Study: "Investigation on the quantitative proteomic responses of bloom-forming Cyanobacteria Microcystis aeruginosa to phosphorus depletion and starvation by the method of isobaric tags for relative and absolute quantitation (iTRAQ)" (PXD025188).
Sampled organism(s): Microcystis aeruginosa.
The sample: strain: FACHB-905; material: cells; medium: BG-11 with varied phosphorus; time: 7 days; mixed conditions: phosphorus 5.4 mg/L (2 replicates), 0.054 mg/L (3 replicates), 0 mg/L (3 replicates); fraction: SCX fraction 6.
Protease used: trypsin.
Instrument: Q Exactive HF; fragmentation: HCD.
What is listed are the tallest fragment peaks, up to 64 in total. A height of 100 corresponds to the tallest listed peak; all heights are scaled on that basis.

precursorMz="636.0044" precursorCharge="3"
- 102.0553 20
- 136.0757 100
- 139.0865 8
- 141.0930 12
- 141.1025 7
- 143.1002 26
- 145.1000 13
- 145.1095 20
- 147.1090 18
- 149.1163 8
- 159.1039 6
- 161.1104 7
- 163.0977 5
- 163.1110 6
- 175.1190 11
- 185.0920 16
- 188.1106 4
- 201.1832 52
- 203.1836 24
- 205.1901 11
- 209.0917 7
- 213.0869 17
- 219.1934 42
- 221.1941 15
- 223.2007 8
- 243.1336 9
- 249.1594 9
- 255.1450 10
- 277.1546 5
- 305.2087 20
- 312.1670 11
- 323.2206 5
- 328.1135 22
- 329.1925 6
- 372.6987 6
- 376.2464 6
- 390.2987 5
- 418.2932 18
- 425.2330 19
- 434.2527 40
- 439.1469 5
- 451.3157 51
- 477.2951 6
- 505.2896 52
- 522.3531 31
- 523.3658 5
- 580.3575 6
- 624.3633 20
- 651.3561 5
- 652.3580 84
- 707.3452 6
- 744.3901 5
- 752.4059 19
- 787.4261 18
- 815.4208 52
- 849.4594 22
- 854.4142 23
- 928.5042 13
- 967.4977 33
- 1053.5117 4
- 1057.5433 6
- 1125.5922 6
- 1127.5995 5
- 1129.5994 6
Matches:
1. [iTRAQ8plex]-EAFYLEPDDAK[iTRAQ8plex]	99%
Mods: an iTRAQ 8-plex tag on the N-terminus and an iTRAQ 8-plex tag on K11; Elemental formula: C73[13C]14H132N18[15N]2O27; Monoisotopic mass: 1904.9981 Da; Matched intensity: 57%; Bonds covered: 9 of 10; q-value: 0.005; From protein: Uncharacterized protein (MAE_37770, B0JPM5); Location: 28-38; Species: Microcystis aeruginosa; Measured neutral mass: 1904.991 Da; Cleavage: one end was not made by the enzyme
Ions assigned: 102.06 [immonium E], 136.08 [immonium Y], 185.09 [internal PD-CO], 213.09 [internal PD], 243.13 [internal LE], 249.16 [internal YL-CO], 277.15 [internal YL], 305.21 [cleaved tag], 328.11 [internal PDD], 425.23 [y5^2], 434.25 [b1], 451.32 [y1], 477.30 [a2], 505.29 [b2], 522.35 [y2], 624.36 [a3], 652.36 [b3], 752.41 [y4], 787.43 [a4], 815.42 [b4], 849.46 [y5], 928.50 [b5], 1057.54 [b6]